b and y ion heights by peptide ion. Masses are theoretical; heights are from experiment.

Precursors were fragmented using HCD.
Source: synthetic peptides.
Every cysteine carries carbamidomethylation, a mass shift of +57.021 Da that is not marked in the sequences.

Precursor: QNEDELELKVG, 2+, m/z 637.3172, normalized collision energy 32
> 175.108|39 <y2+>
> 243.109|26 <b2+>
> 303.203|100 <y3+>
> 416.287|57 <y4+>
> 545.329|41 <y5+>
> 616.221|20 <b5+>
> 658.413|37 <y6+>
> 729.305|10 <b6+>
> 787.456|23 <y7+>
> 858.348|19 <b7+>
> 902.483|32 <y8+>
> 971.432|23 <b8+>
> 1031.526|29 <y9+>
> 1145.568|13 <y10+>

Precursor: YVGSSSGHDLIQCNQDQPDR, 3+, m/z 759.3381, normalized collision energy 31
> 175.119|24 <y1+>
> 263.139|42 <b2+>
> 320.160|8 <b3+>
> 387.199|46 <y3+>
> 502.228|4 <b10++>
> 515.257|43 <y4+>
> 630.284|20 <y5+>
> 637.283|5 <y10++>
> 758.343|12 <y6+>
> 775.337|5 <b8+>
> 819.868|4 <y13++>
> 848.379|5 <y14++>
> 872.386|21 <y7+>
> 890.364|9 <b9+>
> 891.895|4 <y15++>
> 935.411|9 <y16++>
> 978.927|7 <y17++>
> 1003.448|17 <b10+>
> 1007.438|100 <y18++>
> 1032.416|33 <y8+>
> 1056.972|16 <y19++>
> 1116.532|16 <b11+>
> 1160.475|29 <y9+>
> 1244.591|7 <b12+>
> 1273.559|15 <y10+>
> 1386.643|8 <y11+>
> 1501.670|11 <y12+>

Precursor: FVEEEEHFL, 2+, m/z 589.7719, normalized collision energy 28
> 132.102|1 <y1+>
> 247.144|39 <b2+>
> 279.170|4 <y2+>
> 376.187|5 <b3+>
> 416.229|16 <y3+>
> 450.690|2 <b7++>
> 505.229|2 <b4+>
> 516.238|2 <y8++>
> 545.272|7 <y4+>
> 674.314|11 <y5+>
> 803.357|21 <y6+>
> 900.373|6 <b7+>
> 932.400|100 <y7+>
> 1031.468|15 <y8+>

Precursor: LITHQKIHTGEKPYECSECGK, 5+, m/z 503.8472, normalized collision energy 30
> 147.113|40 <y1+>
> 204.134|48 <y2+>
> 227.175|41 <b2+>
> 364.165|100 <y3+>
> 493.208|45 <y4+>
> 580.240|66 <y5+>
> 592.653|30 <b15+++>
> 675.007|30 <b17+++>
> 684.316|68 <y17+++>
> 730.002|57 <y18+++>
> 740.270|39 <y6+>
> 763.684|29 <y19+++>
> 772.821|66 <y13++>
> 1129.429|39 <y9+>

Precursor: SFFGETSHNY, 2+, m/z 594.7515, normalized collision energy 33
> 182.081|8 <y1+>
> 235.108|100 <b2+>
> 296.124|10 <y2+>
> 382.176|6 <b3+>
> 404.167|1 <y7++>
> 433.183|57 <y3+>
> 439.198|3 <b4+>
> 477.701|10 <y8++>
> 520.215|27 <y4+>
> 568.240|1 <b5+>
> 621.263|33 <y5+>
> 750.305|20 <y6+>
> 807.327|100 <y7+>
> 954.395|76 <y8+>
> 1007.422|1 <b9+>
> 1101.464|1 <y9+>

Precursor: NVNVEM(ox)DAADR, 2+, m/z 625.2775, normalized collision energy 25
> 175.119|5 <y1+>
> 214.119|62 <b2+>
> 290.146|5 <y2+>
> 328.162|25 <b3+>
> 361.183|6 <y3+>
> 412.166|2 <y7++>
> 427.230|16 <b4+>
> 432.220|6 <y4+>
> 461.700|3 <y8++>
> 518.722|25 <y9++>
> 547.247|8 <y5+>
> 556.273|3 <b5+>
> 568.256|9 <y10++>
> 694.282|17 <y6+>
> 703.308|1 <b6+>
> 818.335|1 <b7+>
> 823.325|66 <y7+>
> 889.372|1 <b8+>
> 922.393|29 <y8+>
> 960.409|1 <b9+>
> 1036.436|100 <y9+>
> 1075.436|1 <b10+>
> 1135.505|1 <y10+>

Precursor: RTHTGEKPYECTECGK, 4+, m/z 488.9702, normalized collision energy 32
> 147.113|25 <y1+>
> 198.111|33 <b3++>
> 204.134|24 <y2+>
> 248.635|32 <b4++>
> 364.165|79 <y3+>
> 377.647|24 <y6++>
> 395.215|100 <b3+>
> 400.532|20 <b10+++>
> 453.875|19 <b11+++>
> 493.208|63 <y4+>
> 572.226|23 <y9++>
> 594.255|81 <y5+>
> 600.294|33 <b10++>
> 636.273|23 <y10++>
> 729.305|35 <y12++>
> 754.286|93 <y6+>
> 779.829|35 <y13++>
> 883.328|31 <y7+>
> 1143.445|38 <y9+>